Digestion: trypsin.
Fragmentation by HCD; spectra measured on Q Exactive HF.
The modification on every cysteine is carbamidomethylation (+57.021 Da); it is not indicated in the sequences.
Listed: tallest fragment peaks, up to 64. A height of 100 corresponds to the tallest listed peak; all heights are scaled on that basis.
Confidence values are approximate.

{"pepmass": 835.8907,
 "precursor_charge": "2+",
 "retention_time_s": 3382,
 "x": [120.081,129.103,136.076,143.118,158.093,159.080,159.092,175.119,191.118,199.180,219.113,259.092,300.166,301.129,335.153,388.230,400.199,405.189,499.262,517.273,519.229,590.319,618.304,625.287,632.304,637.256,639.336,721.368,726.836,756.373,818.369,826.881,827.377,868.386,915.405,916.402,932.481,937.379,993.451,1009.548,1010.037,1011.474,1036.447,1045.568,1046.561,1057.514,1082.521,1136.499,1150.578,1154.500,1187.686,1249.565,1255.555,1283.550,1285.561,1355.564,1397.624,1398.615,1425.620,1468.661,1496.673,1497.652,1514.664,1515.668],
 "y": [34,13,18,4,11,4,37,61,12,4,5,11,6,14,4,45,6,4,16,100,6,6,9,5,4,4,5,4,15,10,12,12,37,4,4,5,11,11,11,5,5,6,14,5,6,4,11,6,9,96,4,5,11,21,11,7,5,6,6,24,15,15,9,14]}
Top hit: no peptide assigned
Measured neutral mass: 1669.767 Da